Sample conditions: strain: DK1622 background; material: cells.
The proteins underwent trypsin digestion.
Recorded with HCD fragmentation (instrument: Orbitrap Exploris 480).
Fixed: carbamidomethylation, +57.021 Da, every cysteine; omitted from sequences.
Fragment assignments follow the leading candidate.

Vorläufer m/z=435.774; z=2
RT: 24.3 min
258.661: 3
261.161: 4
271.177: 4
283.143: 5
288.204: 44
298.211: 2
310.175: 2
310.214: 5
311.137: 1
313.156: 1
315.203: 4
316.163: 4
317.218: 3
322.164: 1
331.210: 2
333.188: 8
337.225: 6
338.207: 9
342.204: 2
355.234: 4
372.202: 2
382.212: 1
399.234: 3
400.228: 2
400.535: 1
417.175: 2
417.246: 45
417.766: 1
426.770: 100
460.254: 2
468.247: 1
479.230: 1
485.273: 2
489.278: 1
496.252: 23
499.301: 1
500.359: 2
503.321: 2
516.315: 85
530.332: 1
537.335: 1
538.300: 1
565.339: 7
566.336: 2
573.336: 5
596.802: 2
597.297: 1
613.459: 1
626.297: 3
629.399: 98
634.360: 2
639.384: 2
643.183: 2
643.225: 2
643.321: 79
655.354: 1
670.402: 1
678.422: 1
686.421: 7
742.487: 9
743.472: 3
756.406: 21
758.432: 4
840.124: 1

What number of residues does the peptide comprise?
Peptide length = 7 residues.

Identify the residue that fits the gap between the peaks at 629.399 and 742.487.
Gap 113.088: leucine or isoleucine (L/I), residue mass 113.084.

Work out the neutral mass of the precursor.
869.533 Da, from (m/z − 1.00728) × 2.

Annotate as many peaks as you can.
426.770 is prec-H2O++; 629.399 is y5; 516.315 is y4; 417.246 is y3; 288.204 is y2; 742.487 is y6; 338.207 is b3-NH3; 565.339 is b5-H2O; 337.225 is b3-H2O; 271.177 is y2-NH3; 315.203 is y5++; 355.234 is b3; 258.661 is y4++; 399.234 is y3-H2O; 342.204 is internal-IVE; 678.422 is b6-H2O

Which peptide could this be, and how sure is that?
QLIVELR
ID confidence: strong
Probably mixed in: KLNEIAMSVIGK [z=3] - 317.218 is y3; 485.273 is b4; 503.321 is y5; 634.360 is y6